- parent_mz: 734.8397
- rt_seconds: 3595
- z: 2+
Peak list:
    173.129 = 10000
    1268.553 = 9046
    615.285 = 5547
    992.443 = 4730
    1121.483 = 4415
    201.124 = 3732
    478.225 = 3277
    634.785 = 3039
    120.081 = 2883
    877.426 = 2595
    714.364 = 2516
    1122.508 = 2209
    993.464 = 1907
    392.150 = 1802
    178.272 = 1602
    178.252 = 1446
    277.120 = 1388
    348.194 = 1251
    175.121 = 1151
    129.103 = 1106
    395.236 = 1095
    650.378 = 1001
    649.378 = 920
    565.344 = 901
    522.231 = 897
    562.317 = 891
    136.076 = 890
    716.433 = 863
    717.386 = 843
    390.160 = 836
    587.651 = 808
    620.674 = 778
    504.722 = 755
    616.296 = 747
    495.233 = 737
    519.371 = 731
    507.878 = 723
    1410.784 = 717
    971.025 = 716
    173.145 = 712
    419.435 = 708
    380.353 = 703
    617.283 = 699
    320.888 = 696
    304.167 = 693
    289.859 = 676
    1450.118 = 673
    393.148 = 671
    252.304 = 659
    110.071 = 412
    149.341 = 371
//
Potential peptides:
  TVFEDYVHSSER [confident]
Mods: none
Error: +1.2 ppm
Matched intensity: 67%
Backbone bonds with an ion: 9 of 11
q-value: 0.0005
Neutral mass: 1467.665 Da
Residues whose order the peaks leave open: T1-V2
Peak assignments:
  110.071 imm H
  120.081 imm F
  136.076 imm Y
  173.129 a2
  175.121 y1
  201.124 b2
  277.120 internal-FE
  304.167 y2
  348.194 b3
  392.150 internal-FED
  478.225 y4
  615.285 y5
  634.785 y10^2+
  714.364 y6
  877.426 y7
  992.443 y8
  1121.483 y9
  1268.553 y10

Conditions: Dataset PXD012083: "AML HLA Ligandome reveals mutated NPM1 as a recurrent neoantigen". Source species: Homo sapiens. Sample conditions: clinical group: acute myeloid leukemia; extract: HLA-bound peptides (immunoprecipitation). No protease was used to prepare these peptides. Fragmented by HCD.